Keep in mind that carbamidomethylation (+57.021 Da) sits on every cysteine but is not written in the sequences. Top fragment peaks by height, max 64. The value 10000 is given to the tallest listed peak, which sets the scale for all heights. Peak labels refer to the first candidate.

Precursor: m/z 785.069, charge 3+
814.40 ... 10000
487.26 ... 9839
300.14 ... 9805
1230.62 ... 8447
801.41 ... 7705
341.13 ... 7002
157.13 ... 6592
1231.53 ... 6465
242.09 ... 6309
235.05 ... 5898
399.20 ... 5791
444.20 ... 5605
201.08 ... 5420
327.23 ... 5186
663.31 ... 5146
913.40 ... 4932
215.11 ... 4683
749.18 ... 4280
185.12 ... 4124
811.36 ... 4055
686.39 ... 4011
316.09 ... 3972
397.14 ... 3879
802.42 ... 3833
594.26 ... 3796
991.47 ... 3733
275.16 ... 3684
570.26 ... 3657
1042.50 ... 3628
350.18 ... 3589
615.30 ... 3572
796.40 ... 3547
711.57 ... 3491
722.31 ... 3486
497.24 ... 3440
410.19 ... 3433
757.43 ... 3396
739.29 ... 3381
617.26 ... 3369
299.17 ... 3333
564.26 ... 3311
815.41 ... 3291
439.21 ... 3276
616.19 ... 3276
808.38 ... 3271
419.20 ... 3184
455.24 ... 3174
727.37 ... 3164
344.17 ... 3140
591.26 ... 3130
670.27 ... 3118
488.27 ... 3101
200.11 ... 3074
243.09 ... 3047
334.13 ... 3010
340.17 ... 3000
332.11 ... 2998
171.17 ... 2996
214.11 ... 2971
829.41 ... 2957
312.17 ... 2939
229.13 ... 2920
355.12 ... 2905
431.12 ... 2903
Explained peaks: {"y8": 814.40, "y4": 487.26, "b3": 300.14, "y12": 1230.62, "a2": 157.13, "y12 iso1": 1231.53, "y9": 913.40, "b2": 185.12, "y6": 686.39, "b5": 594.26, "y2": 275.16, "y10": 1042.50, "y5": 615.30, "b7": 796.40, "y7": 757.43, "y8 iso1": 815.41, "y4 iso1": 488.27}
Peptide: LADFFSDITISTEVGAAKPDQK (confidence 0.99)
Monoisotopic mass: 2352.1849 Da
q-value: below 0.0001
Observed mass: 2352.185 Da
Residues whose order the peaks leave open: L1-A2, S6-D7, I8-I10, S11-T12, P19-D20, Q21-K22

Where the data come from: Taxonomy: Trichodesmium erythraeum IMS101. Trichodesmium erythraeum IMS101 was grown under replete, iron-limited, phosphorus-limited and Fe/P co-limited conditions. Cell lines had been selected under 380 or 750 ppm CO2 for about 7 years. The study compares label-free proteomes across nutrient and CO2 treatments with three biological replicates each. Sample details: strain: IMS101. Protease: trypsin. Acquisition was done on Orbitrap Fusion. Fragment m/z values are accurate only to about 0.5.